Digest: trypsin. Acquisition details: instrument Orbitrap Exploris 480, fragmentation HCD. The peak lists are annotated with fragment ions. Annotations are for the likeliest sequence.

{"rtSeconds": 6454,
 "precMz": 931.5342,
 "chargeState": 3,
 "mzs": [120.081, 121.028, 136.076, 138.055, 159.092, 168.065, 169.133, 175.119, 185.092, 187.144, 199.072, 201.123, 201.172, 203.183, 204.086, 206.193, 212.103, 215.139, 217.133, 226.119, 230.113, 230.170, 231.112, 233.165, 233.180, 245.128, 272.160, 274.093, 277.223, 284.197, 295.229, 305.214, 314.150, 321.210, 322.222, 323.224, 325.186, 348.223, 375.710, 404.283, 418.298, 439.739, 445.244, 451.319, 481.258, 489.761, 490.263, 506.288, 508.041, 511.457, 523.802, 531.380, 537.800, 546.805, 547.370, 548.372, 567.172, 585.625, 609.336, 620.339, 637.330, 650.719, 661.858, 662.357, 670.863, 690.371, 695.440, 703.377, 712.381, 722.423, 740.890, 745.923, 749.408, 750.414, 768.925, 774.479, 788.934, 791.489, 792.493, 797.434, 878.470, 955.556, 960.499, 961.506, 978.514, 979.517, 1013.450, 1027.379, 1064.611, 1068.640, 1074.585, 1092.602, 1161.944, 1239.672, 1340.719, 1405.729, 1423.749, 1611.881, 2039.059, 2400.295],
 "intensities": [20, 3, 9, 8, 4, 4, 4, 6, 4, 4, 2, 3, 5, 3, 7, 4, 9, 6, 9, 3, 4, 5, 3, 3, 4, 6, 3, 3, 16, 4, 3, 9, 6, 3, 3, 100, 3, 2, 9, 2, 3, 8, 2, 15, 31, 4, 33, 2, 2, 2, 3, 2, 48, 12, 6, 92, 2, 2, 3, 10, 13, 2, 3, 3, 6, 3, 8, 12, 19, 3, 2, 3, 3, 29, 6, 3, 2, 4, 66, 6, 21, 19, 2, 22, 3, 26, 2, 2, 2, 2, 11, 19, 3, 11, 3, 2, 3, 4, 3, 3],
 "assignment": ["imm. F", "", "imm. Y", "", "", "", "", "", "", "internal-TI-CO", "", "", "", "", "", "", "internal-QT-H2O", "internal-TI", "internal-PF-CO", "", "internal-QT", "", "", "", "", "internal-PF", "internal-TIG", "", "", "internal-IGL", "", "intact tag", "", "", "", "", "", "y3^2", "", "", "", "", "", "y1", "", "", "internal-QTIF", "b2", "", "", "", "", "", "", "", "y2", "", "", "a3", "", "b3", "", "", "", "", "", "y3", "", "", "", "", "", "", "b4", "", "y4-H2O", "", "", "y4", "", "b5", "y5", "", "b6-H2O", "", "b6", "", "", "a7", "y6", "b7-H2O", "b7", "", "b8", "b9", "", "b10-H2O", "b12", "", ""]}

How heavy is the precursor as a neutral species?
The neutral mass is 2791.581 Da, from (m/z − 1.00728) × 3.

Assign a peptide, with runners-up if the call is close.
[TMTpro]-SNMIQTIFTTIGLLYPFPK[TMTpro] (very high)

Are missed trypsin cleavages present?
No site was missed.

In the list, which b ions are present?
b2, b3, b4, b5, b6, b7, b8, b9 and b12.

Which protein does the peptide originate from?
Tenascin (TNC, P24821), residues 1964 to 1982.